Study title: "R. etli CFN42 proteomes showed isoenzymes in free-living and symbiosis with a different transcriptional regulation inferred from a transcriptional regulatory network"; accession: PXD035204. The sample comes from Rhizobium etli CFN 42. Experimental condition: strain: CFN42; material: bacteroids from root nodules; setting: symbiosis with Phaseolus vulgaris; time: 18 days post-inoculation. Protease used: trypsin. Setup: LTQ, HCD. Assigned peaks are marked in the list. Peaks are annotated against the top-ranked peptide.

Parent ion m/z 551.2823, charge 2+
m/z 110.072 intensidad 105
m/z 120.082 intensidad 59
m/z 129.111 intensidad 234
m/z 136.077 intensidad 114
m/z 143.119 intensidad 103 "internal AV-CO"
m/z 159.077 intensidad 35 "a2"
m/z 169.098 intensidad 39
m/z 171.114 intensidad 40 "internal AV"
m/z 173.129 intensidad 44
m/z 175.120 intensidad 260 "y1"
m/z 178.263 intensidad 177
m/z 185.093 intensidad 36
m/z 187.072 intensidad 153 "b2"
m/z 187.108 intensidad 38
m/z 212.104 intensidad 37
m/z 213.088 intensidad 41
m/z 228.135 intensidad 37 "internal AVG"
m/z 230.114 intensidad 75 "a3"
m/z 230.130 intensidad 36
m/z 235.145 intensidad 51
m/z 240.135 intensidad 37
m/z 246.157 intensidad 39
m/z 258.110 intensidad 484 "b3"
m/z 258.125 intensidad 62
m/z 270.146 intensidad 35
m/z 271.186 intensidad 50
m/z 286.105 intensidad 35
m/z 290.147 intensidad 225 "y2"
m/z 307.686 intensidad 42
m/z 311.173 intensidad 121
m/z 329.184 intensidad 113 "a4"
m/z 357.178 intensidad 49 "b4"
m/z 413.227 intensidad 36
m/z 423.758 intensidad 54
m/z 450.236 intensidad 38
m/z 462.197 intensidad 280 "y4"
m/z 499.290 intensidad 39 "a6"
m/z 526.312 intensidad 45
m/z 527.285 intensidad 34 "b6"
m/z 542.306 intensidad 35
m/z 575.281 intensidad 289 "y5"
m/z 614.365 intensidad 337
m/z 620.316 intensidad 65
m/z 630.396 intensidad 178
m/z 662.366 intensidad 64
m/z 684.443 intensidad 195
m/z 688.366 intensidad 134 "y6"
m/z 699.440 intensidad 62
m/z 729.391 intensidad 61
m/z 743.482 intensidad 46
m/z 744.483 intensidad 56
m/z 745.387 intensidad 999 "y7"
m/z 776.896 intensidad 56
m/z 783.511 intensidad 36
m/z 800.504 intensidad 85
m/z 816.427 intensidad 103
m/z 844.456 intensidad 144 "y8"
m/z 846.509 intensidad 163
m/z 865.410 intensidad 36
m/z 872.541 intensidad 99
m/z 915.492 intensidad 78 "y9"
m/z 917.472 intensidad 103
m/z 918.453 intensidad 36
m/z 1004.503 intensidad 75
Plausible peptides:
* ADAVGLLGDDR | 99%
Formula: C45H76N14O18; Calculated mass: 1100.5462 Da; Explained intensity: 51%; Cleavages seen: 8 of 10; Order not shown by the fragments: A1-D2, G8-D9